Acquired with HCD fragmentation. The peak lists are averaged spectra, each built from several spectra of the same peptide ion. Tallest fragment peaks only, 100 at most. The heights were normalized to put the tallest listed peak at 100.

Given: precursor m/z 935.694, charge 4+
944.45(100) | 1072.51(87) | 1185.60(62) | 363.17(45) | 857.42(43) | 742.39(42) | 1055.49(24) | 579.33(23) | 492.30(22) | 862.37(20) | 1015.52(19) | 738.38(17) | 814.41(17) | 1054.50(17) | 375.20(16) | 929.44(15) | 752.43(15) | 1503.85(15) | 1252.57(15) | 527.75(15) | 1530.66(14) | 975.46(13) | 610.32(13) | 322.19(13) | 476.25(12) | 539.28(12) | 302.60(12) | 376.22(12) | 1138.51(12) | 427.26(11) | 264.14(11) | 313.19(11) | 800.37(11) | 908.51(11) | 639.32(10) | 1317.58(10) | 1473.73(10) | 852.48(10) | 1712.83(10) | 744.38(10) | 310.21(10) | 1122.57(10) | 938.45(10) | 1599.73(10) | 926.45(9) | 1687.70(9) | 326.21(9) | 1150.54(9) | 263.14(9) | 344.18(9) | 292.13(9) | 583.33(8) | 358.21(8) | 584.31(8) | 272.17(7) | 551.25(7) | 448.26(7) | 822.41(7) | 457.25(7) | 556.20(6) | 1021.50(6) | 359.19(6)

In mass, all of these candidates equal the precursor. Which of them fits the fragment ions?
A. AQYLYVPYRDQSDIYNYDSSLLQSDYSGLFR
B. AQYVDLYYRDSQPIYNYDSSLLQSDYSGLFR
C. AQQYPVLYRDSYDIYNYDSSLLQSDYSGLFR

Answer: A

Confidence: high, 99%
Peak labels: {"y8": 944.45, "y9": 1072.51, "y10": 1185.60, "b3": 363.17, "y7": 857.42, "y6": 742.39, "y5": 579.33, "y4": 492.30, "b6": 738.38, "y9-H2O": 1054.50, "b15-H2O(2+)": 929.44, "y9-H2O(2+)": 527.75, "y2": 322.19, "b4": 476.25, "int YLYV": 539.28, "int LYV": 376.22, "int QY-CO": 264.14, "b13(2+)": 800.37, "b5": 639.32, "b14": 1712.83, "b15(2+)": 938.45, "y8-H2O": 926.45, "int YV": 263.14, "int QY": 292.13, "a4": 448.26, "int YNYD": 556.20}